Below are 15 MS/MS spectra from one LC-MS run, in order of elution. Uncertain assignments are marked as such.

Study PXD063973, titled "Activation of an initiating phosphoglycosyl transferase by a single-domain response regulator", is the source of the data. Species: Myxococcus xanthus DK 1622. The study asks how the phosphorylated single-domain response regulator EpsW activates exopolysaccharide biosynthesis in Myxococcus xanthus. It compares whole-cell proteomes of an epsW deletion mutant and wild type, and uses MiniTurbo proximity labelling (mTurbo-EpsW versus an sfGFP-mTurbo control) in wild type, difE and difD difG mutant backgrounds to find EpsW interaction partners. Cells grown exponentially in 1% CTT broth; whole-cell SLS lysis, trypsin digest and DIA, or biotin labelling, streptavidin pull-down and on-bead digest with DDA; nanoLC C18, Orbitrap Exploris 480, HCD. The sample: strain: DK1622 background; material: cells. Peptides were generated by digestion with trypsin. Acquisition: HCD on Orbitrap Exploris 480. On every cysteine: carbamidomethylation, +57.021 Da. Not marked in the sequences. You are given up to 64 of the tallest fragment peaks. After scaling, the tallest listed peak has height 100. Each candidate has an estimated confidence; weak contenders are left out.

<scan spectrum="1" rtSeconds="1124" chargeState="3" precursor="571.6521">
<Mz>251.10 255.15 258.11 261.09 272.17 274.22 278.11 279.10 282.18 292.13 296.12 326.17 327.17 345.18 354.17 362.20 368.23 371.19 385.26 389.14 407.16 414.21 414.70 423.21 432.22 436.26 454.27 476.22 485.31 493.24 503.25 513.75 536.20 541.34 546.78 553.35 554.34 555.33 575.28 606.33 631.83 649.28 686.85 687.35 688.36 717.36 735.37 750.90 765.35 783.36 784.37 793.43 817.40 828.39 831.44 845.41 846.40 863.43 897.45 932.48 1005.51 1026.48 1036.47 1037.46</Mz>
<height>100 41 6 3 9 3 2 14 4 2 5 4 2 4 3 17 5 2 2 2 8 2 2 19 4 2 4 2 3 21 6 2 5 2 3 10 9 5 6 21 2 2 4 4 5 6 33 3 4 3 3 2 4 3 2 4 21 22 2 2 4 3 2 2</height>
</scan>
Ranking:
1. LVKPDLTDDNVDKLK, toss-up
Observed mass: 1711.934 Da
Peaks accounted for:
  831.44 y7
  686.85 y12^2
  750.90 y13^2
  553.35 b5
  485.31 y4-H2O
  687.35 y12^2+i

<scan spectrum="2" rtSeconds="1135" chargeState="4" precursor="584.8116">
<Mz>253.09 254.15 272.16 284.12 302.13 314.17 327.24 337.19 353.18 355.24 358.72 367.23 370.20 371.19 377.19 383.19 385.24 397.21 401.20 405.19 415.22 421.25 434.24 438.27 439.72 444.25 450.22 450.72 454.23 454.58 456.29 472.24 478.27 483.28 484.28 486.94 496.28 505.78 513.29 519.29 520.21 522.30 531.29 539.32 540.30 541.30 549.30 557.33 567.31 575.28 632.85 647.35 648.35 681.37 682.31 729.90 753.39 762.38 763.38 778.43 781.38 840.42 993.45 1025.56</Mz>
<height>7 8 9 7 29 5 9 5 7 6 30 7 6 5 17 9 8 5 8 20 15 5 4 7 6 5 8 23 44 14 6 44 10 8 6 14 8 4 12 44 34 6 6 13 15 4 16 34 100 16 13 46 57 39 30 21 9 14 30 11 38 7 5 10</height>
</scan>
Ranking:
1. HASLTGDVPPPPAAPPDVKAEQK[Methyl], long shot
2. HASLTGDVPPPPAAPPDVK[Methyl]AEQK, long shot
3. HASLTGDVPPPPAAPPDVKAE[Methyl]QK, long shot
Positional isomers that this scan does not fully resolve.
Observed mass: 2335.217 Da
Peaks accounted for (first sequence):
  358.72 y6^2
  1025.56 y9
  513.29 y9^2
  632.85 y12^2
  681.37 y13^2
  454.58 y13^3
  729.90 y14^2
  486.94 y14^3
  778.43 y15^2
  519.29 y15^3
  781.38 b8
  439.72 b9^2
  753.39 b16^2
  272.16 y2-NH3
  401.20 y3-NH3
  472.24 y4-NH3
  763.38 b8-H2O
  337.19 int. PPAA
  434.24 int. PPPAA
  531.29 int. PPPPAA

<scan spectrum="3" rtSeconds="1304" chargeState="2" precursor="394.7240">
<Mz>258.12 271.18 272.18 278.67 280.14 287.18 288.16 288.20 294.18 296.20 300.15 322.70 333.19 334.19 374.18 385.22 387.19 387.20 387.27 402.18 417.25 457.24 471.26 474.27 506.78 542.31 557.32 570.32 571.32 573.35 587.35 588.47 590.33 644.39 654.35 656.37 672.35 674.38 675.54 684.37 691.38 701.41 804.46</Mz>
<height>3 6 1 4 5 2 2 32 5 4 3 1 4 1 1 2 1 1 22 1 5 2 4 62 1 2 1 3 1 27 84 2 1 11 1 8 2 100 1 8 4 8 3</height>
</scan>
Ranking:
1. SGAWVLR, near certain
Chemical formula: C36H57N11O9; Species: Myxococcus xanthus; Observed mass: 787.433 Da
Peaks accounted for:
  288.20 y2
  387.27 y3
  573.35 y4
  287.18 y4^2
  644.39 y5
  322.70 y5^2
  701.41 y6
  402.18 b4
  271.18 y2-NH3
  278.67 y4-NH3^2
  374.18 a4

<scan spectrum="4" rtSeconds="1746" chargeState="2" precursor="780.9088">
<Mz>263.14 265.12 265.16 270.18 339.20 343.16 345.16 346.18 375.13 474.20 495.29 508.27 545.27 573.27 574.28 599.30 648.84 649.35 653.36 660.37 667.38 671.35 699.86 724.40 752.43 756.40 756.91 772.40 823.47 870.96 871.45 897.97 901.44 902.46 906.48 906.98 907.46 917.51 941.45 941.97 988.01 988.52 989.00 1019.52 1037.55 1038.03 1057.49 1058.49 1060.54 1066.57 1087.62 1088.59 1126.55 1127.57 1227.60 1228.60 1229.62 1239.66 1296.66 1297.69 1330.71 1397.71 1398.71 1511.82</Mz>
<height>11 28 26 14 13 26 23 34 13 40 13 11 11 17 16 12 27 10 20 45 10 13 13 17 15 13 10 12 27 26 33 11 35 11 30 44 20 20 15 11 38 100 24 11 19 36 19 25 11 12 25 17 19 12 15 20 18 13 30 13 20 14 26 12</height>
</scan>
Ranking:
1. VMNEVAKEPQLGVF, near certain
Chemical formula: C70H113N17O21S; Species: Myxococcus xanthus; Observed mass: 1559.803 Da
Peaks accounted for:
  265.16 y2
  660.37 y6
  917.51 y8
  1087.62 y10
  1330.71 y12
  345.16 b3
  474.20 b4
  573.27 b5
  772.40 b7
  901.44 b8
  1126.55 b10
  1239.66 b11
  1296.66 b12
  648.84 b12^2
  270.18 int. LGV
  339.20 int. PQL
  343.16 int. NEV
  375.13 int. MNE
  495.29 int. PQLGV

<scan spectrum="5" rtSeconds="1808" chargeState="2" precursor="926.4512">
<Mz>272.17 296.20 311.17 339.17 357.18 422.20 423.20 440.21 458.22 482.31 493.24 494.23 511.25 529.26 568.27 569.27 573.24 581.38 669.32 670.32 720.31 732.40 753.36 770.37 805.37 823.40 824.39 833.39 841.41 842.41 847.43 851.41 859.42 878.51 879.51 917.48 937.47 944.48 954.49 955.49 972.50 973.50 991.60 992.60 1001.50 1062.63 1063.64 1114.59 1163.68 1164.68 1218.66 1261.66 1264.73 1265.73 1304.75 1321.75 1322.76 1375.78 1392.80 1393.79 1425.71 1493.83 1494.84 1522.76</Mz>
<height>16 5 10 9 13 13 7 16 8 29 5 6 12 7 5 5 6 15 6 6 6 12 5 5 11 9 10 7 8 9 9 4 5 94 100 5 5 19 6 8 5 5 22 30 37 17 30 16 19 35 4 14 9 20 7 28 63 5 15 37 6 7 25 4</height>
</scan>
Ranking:
1. GSGGAGGFFLGPN[Deamidated]GLGTSAAR, very likely
Chemical formula: C80H122N24O27; Species: Myxococcus xanthus; Observed mass: 1850.888 Da
Peaks accounted for:
  732.40 y8
  847.43 y9
  944.48 y10
  1001.50 y11
  1114.59 y12
  1261.66 y13
  1522.76 y16
  851.41 b10
  573.24 b8-H2O
  720.31 b9-H2O
  833.39 b10-H2O

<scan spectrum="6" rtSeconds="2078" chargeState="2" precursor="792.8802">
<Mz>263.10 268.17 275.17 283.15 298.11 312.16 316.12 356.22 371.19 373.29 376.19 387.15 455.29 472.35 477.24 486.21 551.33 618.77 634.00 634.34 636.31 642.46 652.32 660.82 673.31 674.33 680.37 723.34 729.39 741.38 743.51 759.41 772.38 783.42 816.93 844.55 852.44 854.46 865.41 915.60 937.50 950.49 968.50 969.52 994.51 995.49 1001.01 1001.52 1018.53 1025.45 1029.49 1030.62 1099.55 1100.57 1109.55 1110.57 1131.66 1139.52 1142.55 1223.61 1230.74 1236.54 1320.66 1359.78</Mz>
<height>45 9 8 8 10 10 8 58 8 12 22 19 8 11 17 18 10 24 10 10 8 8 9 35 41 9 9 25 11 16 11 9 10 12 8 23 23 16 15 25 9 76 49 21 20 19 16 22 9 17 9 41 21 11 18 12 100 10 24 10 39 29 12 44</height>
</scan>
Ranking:
1. EADAVMPVVPMFHAA, very likely
Chemical formula: C71H109N17O20S2; Species: Myxococcus xanthus; Observed mass: 1583.746 Da
Peaks accounted for:
  673.31 y6
  772.38 y7
  968.50 y9
  1099.55 y10
  316.12 b3
  387.15 b4
  486.21 b5
  298.11 b3-H2O

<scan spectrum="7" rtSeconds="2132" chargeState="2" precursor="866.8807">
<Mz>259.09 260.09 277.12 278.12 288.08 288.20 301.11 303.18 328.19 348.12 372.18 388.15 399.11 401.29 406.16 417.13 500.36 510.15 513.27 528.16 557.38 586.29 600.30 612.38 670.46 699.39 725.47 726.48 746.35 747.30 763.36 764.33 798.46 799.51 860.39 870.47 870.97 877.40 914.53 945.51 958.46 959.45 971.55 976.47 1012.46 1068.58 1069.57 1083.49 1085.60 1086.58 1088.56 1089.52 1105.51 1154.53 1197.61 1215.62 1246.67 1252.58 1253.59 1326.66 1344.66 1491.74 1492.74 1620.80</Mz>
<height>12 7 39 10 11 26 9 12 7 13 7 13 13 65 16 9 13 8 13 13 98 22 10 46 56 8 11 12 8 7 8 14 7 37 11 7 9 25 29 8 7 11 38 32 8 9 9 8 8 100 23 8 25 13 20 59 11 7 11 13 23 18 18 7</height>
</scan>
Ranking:
1. TDMMVAAMEGAMAFQK with an M+1 precursor, likely
Observed mass: 1731.747 Da (M+1 peak)
Peaks accounted for:
  1012.46 y9
  1083.49 y10
  1154.53 y11
  1253.59 y12
  348.12 b3

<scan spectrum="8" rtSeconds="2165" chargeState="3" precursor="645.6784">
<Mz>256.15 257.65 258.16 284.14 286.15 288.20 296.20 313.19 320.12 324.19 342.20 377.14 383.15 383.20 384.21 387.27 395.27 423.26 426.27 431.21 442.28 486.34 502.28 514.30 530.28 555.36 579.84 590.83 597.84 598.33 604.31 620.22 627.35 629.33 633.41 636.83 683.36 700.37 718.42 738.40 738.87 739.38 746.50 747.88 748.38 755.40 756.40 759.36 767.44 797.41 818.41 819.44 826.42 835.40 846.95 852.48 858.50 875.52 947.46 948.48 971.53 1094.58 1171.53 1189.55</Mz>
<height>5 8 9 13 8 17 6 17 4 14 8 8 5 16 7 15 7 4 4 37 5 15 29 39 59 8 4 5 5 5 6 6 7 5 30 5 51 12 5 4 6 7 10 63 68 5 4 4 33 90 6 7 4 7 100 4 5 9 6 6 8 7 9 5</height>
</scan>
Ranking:
1. EIVVEGQPGEELFVVIR and a sodium ion in place of a proton (+21.982 Da), position not fixed by the fragments, very likely
Species: Myxococcus xanthus; Observed mass: 1934.013 Da
Peaks accounted for:
  288.20 y2
  387.27 y3
  486.34 y4
  633.41 y5
  746.50 y6
  875.52 y7
  590.83 y10^2
  683.36 y12^2
  747.88 y13^2
  797.41 y14^2
  846.95 y15^2
  342.20 b3
  755.40 b7
  1189.55 b11
  858.50 y7-NH3
  738.87 y13-H2O^2
  739.38 y13-NH3^2
  324.19 b3-H2O
  423.26 b4-H2O
  1171.53 b11-H2O
  748.38 y13^2+i

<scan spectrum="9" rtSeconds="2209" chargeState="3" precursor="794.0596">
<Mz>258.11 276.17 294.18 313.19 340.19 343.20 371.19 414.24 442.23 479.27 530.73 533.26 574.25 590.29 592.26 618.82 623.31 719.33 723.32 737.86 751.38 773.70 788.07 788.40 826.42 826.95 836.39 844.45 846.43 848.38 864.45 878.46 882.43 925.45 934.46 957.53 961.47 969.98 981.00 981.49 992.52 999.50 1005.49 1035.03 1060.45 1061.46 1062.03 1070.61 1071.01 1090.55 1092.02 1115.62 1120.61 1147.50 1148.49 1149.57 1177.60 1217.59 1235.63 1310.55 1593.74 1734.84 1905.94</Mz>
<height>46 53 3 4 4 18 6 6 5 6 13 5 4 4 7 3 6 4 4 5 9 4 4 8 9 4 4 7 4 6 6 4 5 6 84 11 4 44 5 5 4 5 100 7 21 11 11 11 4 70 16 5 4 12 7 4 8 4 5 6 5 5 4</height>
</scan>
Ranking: not identified
Observed mass: 2379.157 Da

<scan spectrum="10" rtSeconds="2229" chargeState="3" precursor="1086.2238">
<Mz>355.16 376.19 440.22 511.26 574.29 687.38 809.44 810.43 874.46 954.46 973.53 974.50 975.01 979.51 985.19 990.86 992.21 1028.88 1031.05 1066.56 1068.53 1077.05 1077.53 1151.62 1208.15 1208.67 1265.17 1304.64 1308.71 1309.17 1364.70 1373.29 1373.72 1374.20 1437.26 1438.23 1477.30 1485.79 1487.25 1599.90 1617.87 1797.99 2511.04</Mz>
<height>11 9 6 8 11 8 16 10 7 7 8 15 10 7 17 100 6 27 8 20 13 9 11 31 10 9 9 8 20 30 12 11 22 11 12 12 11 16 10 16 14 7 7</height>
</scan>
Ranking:
1. GDLPGAESNLGLALSNEPSNHEALYYLALVK with an M+1 precursor, very likely
Chemical formula: C145H227N37O48; Species: Myxococcus xanthus; Observed mass: 3255.650 Da (M+1 peak)
Peaks accounted for:
  1617.87 y14
  809.44 y14^2
  974.50 y17^2
  1031.05 y18^2
  1066.56 y19^2
  1151.62 y21^2
  1208.15 y22^2
  1265.17 y23^2
  1308.71 y24^2
  1437.26 y27^2
  1485.79 y28^2
  990.86 y28^3
  440.22 b5
  511.26 b6
  954.46 b10
  1364.70 y25-NH3^2
  355.16 int. PGAE

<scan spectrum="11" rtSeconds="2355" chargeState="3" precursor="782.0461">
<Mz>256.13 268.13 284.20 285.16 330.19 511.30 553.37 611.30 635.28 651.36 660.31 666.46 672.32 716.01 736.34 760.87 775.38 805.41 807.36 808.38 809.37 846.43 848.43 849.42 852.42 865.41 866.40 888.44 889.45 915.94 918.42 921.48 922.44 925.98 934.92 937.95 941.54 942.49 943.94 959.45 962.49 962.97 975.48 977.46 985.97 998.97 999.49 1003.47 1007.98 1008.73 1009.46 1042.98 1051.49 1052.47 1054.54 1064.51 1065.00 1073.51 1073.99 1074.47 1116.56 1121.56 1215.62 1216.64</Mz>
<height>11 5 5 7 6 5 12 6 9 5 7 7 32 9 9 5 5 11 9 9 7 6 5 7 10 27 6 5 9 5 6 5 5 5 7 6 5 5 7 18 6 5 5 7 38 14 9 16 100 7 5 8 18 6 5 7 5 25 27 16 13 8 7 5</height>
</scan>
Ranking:
1. VVMPSTPLDAYGLLITACQEK + a calcium ion in place of two protons (+37.947 Da) (site open), toss-up
Observed mass: 2343.116 Da
Peaks accounted for:
  635.28 y5
  736.34 y6
  849.42 y7
  962.49 y8
  865.41 y15^2
  915.94 y16^2
  959.45 y17^2
  1007.98 y18^2
  672.32 y18^3
  1073.51 y19^2
  716.01 y19^3
  330.19 b3
  808.38 y14-NH3^2
  998.97 y18-H2O^2
  1065.00 y19-NH3^2
  284.20 int. GLL

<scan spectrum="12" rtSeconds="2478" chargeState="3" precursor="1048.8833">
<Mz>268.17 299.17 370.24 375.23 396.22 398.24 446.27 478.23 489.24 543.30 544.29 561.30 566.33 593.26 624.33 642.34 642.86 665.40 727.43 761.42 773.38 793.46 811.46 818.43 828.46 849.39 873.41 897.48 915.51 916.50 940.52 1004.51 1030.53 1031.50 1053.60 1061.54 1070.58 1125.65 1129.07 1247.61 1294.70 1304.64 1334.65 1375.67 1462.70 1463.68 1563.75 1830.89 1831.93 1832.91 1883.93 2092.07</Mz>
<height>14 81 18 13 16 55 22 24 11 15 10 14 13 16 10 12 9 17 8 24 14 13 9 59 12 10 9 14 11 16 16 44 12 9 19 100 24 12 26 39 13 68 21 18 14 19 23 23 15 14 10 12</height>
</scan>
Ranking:
1. VQAVPAVQFIATSPAVTSAGWGWGSIDATVR with an M+2 precursor, near certain
Chemical formula: C143H220N38O42; Species: Myxococcus xanthus; Observed mass: 3143.628 Da (M+2 peak)
Peaks accounted for:
  375.23 y3
  446.27 y4
  561.30 y5
  761.42 y7
  818.43 y8
  1004.51 y9
  1061.54 y10
  1247.61 y11
  1304.64 y12
  1375.67 y13
  1462.70 y14
  1563.75 y15
  1830.89 y18
  299.17 b3
  398.24 b4
  566.33 b6
  665.40 b7
  793.46 b8
  940.52 b9
  1053.60 b10
  543.30 y5-H2O
  773.38 y15-H2O^2
  1294.70 b13-H2O
  370.24 a4
  268.17 int. AVP
  396.22 int. QAVP

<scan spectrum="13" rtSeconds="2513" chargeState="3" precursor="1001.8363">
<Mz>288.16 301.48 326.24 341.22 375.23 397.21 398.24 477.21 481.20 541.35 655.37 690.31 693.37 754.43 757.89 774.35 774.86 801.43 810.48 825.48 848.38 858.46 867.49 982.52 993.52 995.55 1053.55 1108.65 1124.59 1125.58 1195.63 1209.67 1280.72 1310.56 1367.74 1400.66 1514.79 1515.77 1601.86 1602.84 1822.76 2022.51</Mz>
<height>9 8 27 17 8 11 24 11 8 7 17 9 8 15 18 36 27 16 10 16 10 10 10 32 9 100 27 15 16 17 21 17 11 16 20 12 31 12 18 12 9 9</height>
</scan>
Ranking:
1. AAGYNPPTTQDVANFFIAAAN[Deamidated]GELGIGPPK with an M+1 precursor, very likely
Chemical formula: C136H204N34O43; Species: Myxococcus xanthus; Observed mass: 3002.487 Da (M+1 peak)
Peaks accounted for:
  341.22 y3
  398.24 y4
  810.48 y8
  867.49 y9
  982.52 y10
  1053.55 y11
  1124.59 y12
  1195.63 y13
  1602.84 y16
  477.21 b5
  1400.66 b14
  397.21 int. PPTT
  1125.58 y12+i

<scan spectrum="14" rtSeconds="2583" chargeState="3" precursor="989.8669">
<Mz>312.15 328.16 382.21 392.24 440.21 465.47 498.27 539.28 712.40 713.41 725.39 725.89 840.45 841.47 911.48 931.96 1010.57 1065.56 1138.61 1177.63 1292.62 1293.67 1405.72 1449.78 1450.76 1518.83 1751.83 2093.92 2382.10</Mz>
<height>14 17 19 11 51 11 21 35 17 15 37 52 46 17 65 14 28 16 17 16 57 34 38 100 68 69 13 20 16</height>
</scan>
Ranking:
1. GPGGIPAGENTILDIIPVDQVAGATIGITAH, very likely
Chemical formula: C131H215N35O43; Species: Myxococcus xanthus; Observed mass: 2966.579 Da
Peaks accounted for:
  328.16 y3
  498.27 y5
  712.40 y7
  840.45 y9
  911.48 y10
  1010.57 y11
  1138.61 y12
  1449.78 y15
  725.39 y15^2
  382.21 b5
  1177.63 b13
  1292.62 b14
  1405.72 b15
  1518.83 b16
  312.15 int. PVD
  440.21 int. PVDQ
  539.28 int. PVDQV
  725.89 y15^2+i

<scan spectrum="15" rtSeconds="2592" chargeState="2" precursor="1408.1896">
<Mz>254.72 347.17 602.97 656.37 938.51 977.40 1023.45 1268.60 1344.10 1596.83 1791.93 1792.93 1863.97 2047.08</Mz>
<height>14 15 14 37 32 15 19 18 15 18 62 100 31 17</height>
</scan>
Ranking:
1. ALGFDWDFAPVLDVDTNPANPVIGDR with an M+1 precursor, toss-up
Observed mass: 2814.365 Da (M+1 peak)
Peaks accounted for:
  347.17 y3
  656.37 y6
  938.51 y9
  1268.60 y12
  1791.93 y17
  1023.45 b9
  1792.93 y17+i